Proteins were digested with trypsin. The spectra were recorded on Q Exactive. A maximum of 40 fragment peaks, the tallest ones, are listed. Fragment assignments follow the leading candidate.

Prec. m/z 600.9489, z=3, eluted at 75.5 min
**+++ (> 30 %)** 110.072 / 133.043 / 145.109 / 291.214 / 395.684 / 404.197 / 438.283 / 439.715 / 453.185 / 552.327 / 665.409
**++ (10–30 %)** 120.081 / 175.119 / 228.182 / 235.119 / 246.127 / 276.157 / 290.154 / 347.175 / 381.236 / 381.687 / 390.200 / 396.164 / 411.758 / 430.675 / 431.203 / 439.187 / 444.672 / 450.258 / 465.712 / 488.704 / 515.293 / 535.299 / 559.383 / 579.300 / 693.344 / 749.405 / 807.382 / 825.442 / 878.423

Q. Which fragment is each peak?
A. y1 +K[+144.1021] 291.214 | y2 +F 438.283 | y3 +N 552.327 | y4 +I 665.409 | y5 +C[+57.0215] 825.442 | b2 +[+144.1021]-VH 381.236 | b5++ +S[+79.9663]EN 396.164 | b6++ +N 453.185 | b7++ +A 488.704 | y3-NH3 535.299 | b3-H3PO4 450.258 | b4-H3PO4 579.300 | b4-H3PO4++ 290.154 | b5-H3PO4 693.344 | b5-H3PO4++ 347.175 | b6-H3PO4 807.382 | b6-H3PO4++ 404.197 | b6-NH3++ 444.672 | b7-H3PO4 878.423 | b7-H3PO4++ 439.715 | imm. H 110.072 | imm. F 120.081 | imm. C(cam) 133.043 | whole tag 145.109

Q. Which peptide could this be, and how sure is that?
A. [+144.1021]-VHS[+79.9663]ENNAC[+57.0215]INFK[+144.1021] [very strong]

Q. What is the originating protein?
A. Cyclin-dependent kinase 14 (Cdk14, O35495), residues 93 to 104.

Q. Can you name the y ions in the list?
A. y1, y2, y3, y4 and y5.